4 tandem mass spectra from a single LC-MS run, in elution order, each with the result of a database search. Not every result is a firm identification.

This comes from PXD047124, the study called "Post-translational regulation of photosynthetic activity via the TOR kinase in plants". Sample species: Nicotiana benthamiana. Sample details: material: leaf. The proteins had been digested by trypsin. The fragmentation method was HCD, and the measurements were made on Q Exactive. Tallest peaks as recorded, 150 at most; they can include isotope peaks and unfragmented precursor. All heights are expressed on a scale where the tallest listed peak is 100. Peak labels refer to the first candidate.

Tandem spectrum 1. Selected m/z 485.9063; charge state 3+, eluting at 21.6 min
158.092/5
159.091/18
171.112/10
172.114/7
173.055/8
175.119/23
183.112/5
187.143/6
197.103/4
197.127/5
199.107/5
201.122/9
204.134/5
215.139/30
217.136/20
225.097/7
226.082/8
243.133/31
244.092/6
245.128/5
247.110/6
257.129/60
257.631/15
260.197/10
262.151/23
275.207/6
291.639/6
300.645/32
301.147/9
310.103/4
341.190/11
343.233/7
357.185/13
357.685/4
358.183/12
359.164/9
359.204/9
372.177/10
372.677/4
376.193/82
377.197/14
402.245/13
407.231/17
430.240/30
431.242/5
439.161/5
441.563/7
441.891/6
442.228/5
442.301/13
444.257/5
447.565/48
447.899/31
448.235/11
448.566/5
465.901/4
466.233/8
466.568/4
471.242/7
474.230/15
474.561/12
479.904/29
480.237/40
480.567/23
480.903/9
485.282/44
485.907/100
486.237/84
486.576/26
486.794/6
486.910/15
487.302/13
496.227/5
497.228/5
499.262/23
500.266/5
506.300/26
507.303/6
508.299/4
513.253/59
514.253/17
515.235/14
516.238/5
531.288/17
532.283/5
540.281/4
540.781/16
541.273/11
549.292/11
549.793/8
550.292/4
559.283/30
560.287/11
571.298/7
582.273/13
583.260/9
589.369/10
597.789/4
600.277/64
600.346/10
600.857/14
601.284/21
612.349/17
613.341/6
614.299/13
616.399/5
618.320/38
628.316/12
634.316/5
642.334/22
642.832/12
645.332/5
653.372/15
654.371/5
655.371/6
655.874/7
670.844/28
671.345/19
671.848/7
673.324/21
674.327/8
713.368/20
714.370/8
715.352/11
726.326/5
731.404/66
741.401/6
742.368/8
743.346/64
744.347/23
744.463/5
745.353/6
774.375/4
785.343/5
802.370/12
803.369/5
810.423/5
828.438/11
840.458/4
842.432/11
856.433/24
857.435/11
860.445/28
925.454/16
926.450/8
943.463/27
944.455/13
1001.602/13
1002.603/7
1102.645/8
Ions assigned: [(175.119, "y1"), (262.151, "y2"), (376.193, "y3"), (513.253, "y4"), (257.129, "y4²⁺"), (300.645, "y5²⁺"), (713.368, "y6"), (357.185, "y6²⁺"), (471.242, "y8²⁺"), (549.292, "y9²⁺"), (642.334, "y10²⁺"), (670.844, "y11²⁺"), (447.565, "y11³⁺"), (173.055, "b2"), (515.235, "b4"), (614.299, "b5"), (743.346, "b6"), (372.177, "b6²⁺"), (856.433, "b7"), (943.463, "b8"), (597.789, "b10²⁺"), (158.092, "y1-NH3"), (358.183, "y3-H2O"), (359.164, "y3-NH3"), (496.227, "y4-NH3"), (582.273, "y5-H2O"), (583.260, "y5-NH3"), (291.639, "y5-H2O²⁺"), (540.781, "y9-NH3²⁺"), (726.326, "b6-NH3"), (925.454, "b8-H2O"), (715.352, "a6"), (828.438, "a7"), (479.904, "parent-H2O³⁺"), (480.237, "parent-NH3³⁺"), (485.907, "parent³⁺"), (183.112, "int LS-H2O"), (197.103, "int SH-CO"), (201.122, "int LS"), (215.139, "int EL-CO"), (225.097, "int SH"), (243.133, "int EL"), (571.298, "int WRVE"), (159.091, "W immonium"), (257.631, "y4²⁺+i"), (301.147, "y5²⁺+i"), (357.685, "y6²⁺+i"), (372.677, "b6²⁺+i"), (377.197, "y3+i"), (447.899, "y11³⁺+i"), (448.235, "y11³⁺+2i"), (448.566, "y11³⁺+3i"), (480.567, "parent-NH3³⁺+i"), (480.903, "parent-NH3³⁺+2i"), (486.237, "parent³⁺+i"), (486.576, "parent³⁺+2i"), (486.910, "parent³⁺+3i"), (514.253, "y4+i"), (516.238, "b4+i"), (549.793, "y9²⁺+i"), (550.292, "y9²⁺+2i"), (642.832, "y10²⁺+i"), (671.345, "y11²⁺+i"), (671.848, "y11²⁺+2i"), (714.370, "y6+i"), (744.347, "b6+i"), (745.353, "b6+2i"), (857.435, "b7+i"), (926.450, "b8-H2O+i")]
ID: N[Deamidated]GWRVELSHNSR
Reliability: 99%

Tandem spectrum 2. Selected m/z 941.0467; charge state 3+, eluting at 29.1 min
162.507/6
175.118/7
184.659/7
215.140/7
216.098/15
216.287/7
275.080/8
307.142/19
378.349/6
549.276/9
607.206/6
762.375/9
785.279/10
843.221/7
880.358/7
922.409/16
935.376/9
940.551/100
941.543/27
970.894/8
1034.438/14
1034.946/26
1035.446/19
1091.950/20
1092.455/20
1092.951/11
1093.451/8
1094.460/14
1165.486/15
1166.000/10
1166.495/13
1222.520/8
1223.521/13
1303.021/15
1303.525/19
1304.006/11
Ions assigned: [(307.142, "y2"), (549.276, "y4"), (762.375, "y7"), (922.409, "y8"), (1094.460, "y10"), (1034.438, "y19²⁺"), (1091.950, "y20²⁺"), (1165.486, "y21²⁺"), (1303.021, "y23²⁺"), (216.098, "b2"), (275.080, "int NC[Carbamidomethyl]"), (1034.946, "y19²⁺+i"), (1035.446, "y19²⁺+2i"), (1092.455, "y20²⁺+i"), (1092.951, "y20²⁺+2i"), (1093.451, "y20²⁺+3i"), (1303.525, "y23²⁺+i")]
ID: TNC[Carbamidomethyl]N[Deamidated]FDGAGRGWC[Carbamidomethyl]QTGDC[Carbamidomethyl]GGVLEC[Carbamidomethyl]K isolated at M+1
Reliability: 80%
Other candidates: TNC[Carbamidomethyl]NFDGAGRGWC[Carbamidomethyl]QTGDC[Carbamidomethyl]GGVLEC[Carbamidomethyl]K isolated at M+2 5%; something else 15%

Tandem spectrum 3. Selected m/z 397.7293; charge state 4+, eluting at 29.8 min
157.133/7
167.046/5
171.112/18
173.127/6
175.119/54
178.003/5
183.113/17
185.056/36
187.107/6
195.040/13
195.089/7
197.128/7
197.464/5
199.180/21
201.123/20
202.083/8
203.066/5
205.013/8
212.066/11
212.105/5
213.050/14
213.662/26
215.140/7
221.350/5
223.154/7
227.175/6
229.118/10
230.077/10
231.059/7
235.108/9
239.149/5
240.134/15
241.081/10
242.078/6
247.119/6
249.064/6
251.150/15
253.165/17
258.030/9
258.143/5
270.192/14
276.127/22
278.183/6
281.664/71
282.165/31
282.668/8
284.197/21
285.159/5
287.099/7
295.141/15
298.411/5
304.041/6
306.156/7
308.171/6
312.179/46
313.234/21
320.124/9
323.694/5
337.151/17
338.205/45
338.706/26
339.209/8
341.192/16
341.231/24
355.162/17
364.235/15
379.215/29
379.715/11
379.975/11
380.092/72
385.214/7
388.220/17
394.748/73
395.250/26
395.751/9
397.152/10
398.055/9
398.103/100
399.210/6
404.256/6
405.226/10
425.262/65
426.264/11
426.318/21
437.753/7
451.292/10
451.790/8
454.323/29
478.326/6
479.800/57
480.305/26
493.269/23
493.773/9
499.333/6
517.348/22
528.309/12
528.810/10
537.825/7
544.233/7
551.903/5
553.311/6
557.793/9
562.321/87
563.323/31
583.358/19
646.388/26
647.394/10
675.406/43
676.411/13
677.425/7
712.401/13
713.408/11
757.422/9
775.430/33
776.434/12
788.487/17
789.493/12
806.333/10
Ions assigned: [(404.256, "y3"), (517.348, "y4"), (646.388, "y5"), (323.694, "y5²⁺"), (775.430, "y6"), (388.220, "y6²⁺"), (437.753, "y7²⁺"), (270.192, "b2"), (341.231, "b3"), (583.358, "b5"), (712.401, "b6"), (499.333, "y4-H2O"), (757.422, "y6-H2O"), (379.215, "y6-H2O²⁺"), (493.269, "y8-H2O²⁺"), (557.793, "y9-H2O²⁺"), (253.165, "b2-NH3"), (313.234, "a3"), (379.715, "y6-H2O²⁺+i"), (493.773, "y8-H2O²⁺+i"), (647.394, "y5+i"), (713.408, "b6+i"), (776.434, "y6+i")]
ID: IRALEEVEELRTK isolated at M+2
Reliability: 99%

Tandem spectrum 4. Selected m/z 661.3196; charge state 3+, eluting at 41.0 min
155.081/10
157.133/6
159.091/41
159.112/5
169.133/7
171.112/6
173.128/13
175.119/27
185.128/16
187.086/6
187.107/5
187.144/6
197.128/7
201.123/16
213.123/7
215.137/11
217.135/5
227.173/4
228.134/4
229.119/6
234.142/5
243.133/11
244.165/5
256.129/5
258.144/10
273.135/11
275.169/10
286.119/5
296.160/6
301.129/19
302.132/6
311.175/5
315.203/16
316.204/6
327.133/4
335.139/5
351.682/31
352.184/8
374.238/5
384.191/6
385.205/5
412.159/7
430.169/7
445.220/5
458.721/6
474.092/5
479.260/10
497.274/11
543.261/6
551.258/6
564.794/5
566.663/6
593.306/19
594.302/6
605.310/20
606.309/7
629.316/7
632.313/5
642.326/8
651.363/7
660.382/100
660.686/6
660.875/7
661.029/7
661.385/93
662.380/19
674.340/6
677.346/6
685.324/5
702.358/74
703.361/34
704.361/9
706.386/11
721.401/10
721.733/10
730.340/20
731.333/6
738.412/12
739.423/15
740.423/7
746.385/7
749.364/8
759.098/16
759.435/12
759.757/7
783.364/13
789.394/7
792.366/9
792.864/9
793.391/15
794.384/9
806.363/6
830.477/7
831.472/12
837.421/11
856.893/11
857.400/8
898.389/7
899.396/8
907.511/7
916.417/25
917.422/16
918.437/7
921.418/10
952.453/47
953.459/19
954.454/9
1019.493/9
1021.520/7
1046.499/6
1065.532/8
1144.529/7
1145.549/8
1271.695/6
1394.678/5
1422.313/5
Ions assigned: [(275.169, "y2"), (479.260, "y4"), (593.306, "y5"), (706.386, "y6"), (837.421, "y7"), (952.453, "y8"), (1065.532, "y9"), (783.364, "y13²⁺"), (258.144, "b2"), (730.340, "b7"), (916.417, "b8"), (1144.529, "b10"), (674.340, "y11-H2O²⁺"), (311.175, "b3-H2O"), (898.389, "b8-H2O"), (899.396, "b8-NH3"), (412.159, "int ENW-H2O"), (430.169, "int ENW"), (159.091, "W immonium"), (917.422, "b8+i"), (953.459, "y8+i"), (954.454, "y8+2i")]
ID: KEASAENWIDMINGFQK isolated at M+1
Reliability: 99%